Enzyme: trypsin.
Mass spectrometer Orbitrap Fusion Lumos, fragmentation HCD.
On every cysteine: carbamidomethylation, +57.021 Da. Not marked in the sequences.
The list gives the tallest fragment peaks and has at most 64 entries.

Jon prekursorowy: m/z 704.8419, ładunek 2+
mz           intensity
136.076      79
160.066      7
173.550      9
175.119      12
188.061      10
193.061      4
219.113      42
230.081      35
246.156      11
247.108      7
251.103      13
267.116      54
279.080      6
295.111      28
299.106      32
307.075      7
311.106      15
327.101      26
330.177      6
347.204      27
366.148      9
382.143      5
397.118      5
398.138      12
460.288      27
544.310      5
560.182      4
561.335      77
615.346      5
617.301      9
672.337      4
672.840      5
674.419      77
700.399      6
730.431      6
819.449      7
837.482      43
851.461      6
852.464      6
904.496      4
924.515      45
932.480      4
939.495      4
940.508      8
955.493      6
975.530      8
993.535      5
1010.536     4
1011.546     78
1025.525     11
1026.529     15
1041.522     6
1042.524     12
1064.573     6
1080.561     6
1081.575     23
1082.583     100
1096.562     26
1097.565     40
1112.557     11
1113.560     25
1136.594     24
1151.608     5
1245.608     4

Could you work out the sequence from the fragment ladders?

With a charge of 2+, the precursor at m/z 704.8419 amounts to 1407.669 Da as a neutral molecule.

y ions, from the C-terminus, starting at water plus a proton (19.018):
y1 175.119: +156.101 = R
y2 246.156: +71.037 = A
y3 347.204: +101.048 = T
y4 460.288: +113.084 = L/I
y5 561.335: +101.047 = T
y6 674.419: +113.084 = L/I
y7 837.482: +163.063 = Y
y8 924.515: +87.033 = S
y9 1011.546: +87.031 = S
y10 1082.583: +71.037 = A
y11 1245.608: +163.025 = M(+31.99)
End of the y ladder to MH+: 163.07 = Y

b series, read from the N-terminus, beginning at a proton (1.007):
b(n) 327.101: +326.094 = a gap of unknown composition
b(n) 398.138: +71.037 = A

For the matched peptide, YM[+31.9898]ASSYLTLTAR, the calculated mass is 1407.670 Da. The mass differences alone cannot distinguish L from I.

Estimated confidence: 0.90
Interpreted peaks: 136.08 (Imm-Y), 175.12 (y1), 246.16 (y2), 251.10 (internal-SY), 299.11 (a2), 327.10 (b2), 330.18 (y3-17), 347.20 (y3), 398.14 (b3), 460.29 (y4), 544.31 (y5-17), 561.34 (y5), 674.42 (y6), 837.48 (y7), 924.52 (y8), 993.54 (y9-18), 1011.55 (y9), 1064.57 (y10-18), 1082.58 (y10), 1245.61 (y11)